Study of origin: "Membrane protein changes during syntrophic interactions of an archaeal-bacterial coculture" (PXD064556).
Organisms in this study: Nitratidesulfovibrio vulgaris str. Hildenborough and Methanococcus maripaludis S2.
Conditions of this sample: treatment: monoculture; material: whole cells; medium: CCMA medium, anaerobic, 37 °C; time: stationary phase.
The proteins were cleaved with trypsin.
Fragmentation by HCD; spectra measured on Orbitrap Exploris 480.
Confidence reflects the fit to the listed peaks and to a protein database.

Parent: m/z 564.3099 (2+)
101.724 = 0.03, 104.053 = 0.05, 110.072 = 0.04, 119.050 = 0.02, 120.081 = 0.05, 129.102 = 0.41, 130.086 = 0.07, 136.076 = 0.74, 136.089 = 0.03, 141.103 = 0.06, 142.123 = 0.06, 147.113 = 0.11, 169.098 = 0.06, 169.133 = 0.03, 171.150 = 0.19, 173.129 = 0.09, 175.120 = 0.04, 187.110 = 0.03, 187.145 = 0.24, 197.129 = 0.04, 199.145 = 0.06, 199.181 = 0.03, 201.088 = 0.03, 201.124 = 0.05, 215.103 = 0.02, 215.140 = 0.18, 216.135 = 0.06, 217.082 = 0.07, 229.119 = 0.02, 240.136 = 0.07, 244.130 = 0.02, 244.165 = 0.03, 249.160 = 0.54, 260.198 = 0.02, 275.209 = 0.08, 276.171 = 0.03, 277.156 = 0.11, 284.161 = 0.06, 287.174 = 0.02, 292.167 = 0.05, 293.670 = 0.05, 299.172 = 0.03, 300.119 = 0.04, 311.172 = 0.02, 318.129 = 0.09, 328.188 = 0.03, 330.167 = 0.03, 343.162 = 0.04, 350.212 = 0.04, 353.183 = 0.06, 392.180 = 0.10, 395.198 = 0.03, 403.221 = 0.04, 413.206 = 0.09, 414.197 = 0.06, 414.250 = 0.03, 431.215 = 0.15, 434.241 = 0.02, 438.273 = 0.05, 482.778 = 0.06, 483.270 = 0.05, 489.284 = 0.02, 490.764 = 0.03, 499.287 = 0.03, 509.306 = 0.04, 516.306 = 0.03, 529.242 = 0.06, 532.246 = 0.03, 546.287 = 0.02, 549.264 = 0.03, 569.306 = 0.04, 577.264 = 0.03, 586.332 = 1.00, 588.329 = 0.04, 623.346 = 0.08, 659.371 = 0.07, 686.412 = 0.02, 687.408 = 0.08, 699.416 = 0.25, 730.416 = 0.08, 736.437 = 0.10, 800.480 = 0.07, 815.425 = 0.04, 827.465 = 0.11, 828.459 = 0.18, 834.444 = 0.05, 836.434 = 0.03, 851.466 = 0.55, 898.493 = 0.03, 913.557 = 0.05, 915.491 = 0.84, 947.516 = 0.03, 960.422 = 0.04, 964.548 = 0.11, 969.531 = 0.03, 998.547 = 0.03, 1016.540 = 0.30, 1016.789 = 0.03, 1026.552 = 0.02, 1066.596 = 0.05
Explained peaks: 147.11 = y1, 275.21 = y2, 438.27 = y3, 509.31 = y4, 623.35 = y5, 736.44 = y6, 851.47 = y7, 964.55 = y8, 482.78 = y8^2, 277.16 = b2, 392.18 = b3, 129.10 = y1-18, 130.09 = y1-17, 834.44 = y7-17, 947.52 = y8-17, 249.16 = a2, 299.17 = LNA internal, 343.16 = DLN internal, 414.20 = DLNA internal, 136.08 = immonium Y
Call: YLDLNAYKK, almost certain, 99%
Modifications: none; Chemical formula: C53H82N12O15; Calculated monoisotopic mass: 1126.6023 Da; Error: +2.6 ppm; Explained intensity: 34%; Backbone bonds with an ion: 8 of 8; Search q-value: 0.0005; Protein's organism: Methanococcus maripaludis; Observed mass: 1126.605 Da; Order not fixed by the main ion series: none